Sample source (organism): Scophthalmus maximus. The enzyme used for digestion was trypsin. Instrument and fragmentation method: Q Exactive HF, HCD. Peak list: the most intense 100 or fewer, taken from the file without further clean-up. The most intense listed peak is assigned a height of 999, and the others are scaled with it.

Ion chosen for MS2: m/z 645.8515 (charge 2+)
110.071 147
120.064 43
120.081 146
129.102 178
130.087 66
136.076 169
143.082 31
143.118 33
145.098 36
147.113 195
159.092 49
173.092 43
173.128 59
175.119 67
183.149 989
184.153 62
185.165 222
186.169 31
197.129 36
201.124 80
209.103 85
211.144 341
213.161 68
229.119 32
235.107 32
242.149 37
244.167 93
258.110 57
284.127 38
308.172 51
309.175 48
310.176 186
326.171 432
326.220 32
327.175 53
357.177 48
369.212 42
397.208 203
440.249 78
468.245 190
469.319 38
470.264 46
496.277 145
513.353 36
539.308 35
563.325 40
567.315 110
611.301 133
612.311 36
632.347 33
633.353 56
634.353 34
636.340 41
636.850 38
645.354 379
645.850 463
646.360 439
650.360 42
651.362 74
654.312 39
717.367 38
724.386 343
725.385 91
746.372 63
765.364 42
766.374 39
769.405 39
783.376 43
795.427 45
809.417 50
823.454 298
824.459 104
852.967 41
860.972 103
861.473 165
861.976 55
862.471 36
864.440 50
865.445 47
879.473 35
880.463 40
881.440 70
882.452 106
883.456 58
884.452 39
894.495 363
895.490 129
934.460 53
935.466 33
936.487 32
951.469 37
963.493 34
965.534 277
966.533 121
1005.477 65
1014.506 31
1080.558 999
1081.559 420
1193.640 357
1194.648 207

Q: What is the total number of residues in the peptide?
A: 12 residues.

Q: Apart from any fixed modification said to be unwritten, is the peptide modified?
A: No modifications to list.

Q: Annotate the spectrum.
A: 147.113: y(1)+ | 310.176: y(2)+ | 496.277: y(4)+ | 611.301: y(5)+ | 724.386: y(6)+ | 823.454: y(7)+ | 894.495: y(8)+ | 965.534: y(9)+ | 1080.558: y(10)+ | 1193.640: y(11)+ | 211.144: b(2)+ | 326.171: b(3)+ | 397.208: b(4)+ | 468.245: b(5)+ | 567.315: b(6)+ | 795.427: b(8)+ | 882.452: b(9)+ | 129.102: y(1)-H2O+ | 130.087: y(1)-NH3+ | 864.440: b(9)-H2O+ | 183.149: a(2)+ | 369.212: a(4)+ | 440.249: a(5)+ | 636.850: precursor-H2O++ | 645.850: precursor++ | 143.082: internal-AA | 185.165: internal-VL-CO | 201.124: internal-LD-CO | 213.161: internal-VL | 229.119: internal-LD | 242.149: internal-AAV | 258.110: internal-DAA | 357.177: internal-DAAV | 136.076: immonium Y | 184.153: a(2)+ iso1 | 186.169: internal-VL-CO iso1 | 327.175: b(3)+ iso1 | 612.311: y(5)+ iso1 | 725.385: y(6)+ iso1 | 824.459: y(7)+ iso1 | 865.445: b(9)-H2O+ iso1 | 883.456: b(9)+ iso1 | 884.452: b(9)+ iso2 | 895.490: y(8)+ iso1 | 966.533: y(9)+ iso1 | 1081.559: y(10)+ iso1 | 1194.648: y(11)+ iso1

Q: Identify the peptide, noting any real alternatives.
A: PLDAAVLDSVYK, secure

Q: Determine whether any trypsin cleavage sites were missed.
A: Zero.

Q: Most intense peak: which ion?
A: The ion observed at m/z 1080.558 is y(10)+. It represents the last 10 residues (DAAVLDSVYK), charge 1+.

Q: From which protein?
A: Putative fibrinogen alpha chain-like (SMAX5B_004442, A0A2U9B054), residues 221 to 232 (shared; other genes: 2).